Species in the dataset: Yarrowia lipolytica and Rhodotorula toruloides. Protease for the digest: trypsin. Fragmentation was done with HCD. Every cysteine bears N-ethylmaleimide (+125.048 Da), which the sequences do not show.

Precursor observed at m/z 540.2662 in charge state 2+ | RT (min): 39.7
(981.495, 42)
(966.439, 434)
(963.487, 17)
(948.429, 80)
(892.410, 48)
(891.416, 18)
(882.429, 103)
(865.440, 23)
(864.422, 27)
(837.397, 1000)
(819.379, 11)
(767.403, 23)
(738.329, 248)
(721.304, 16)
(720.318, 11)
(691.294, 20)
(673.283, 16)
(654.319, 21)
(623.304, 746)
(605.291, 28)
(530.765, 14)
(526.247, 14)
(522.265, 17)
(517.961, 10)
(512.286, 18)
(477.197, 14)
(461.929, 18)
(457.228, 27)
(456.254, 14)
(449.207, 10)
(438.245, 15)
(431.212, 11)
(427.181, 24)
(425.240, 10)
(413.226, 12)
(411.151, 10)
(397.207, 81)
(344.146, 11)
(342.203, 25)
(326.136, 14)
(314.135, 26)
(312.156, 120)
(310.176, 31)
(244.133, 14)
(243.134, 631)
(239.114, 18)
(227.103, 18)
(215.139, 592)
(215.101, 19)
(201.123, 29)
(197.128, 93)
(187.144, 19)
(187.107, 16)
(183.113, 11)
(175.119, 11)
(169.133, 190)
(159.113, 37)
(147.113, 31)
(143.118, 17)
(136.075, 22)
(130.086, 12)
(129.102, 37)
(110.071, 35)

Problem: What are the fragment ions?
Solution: 129.10 (y1-H2O), 130.09 (y1-NH3), 136.08 (Y immonium), 147.11 (y1), 187.11 (int(VD-CO)), 215.10 (int(VD)), 215.14 (a2), 227.10 (int(PE)), 243.13 (b2), 310.18 (y2), 312.16 (y5++), 314.14 (int(PES)), 326.14 (int(EVD-H2O)), 342.20 (b3), 344.15 (int(EVD)), 397.21 (y3), 457.23 (b4), 477.20 (int(PESY)), 526.25 (y4), 605.29 (y5-H2O), 623.30 (y5), 720.32 (y6-H2O), 721.30 (y6-NH3), 738.33 (y6), 819.38 (y7-H2O), 837.40 (y7), 948.43 (y8-H2O), 966.44 (y8)

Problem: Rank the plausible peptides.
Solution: IEVDPESYK
Confidence: very strong, 99%

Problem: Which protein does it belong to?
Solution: urease (FGENESH: predicted gene_15.132, A0A0K3CR89, Rhodotorula toruloides), residues 836 to 844 (other genes whose proteins hold it: 3).

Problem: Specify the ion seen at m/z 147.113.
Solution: Ion: y1. m/z: 147.113. Corresponds to the last residue (K), charge 1+.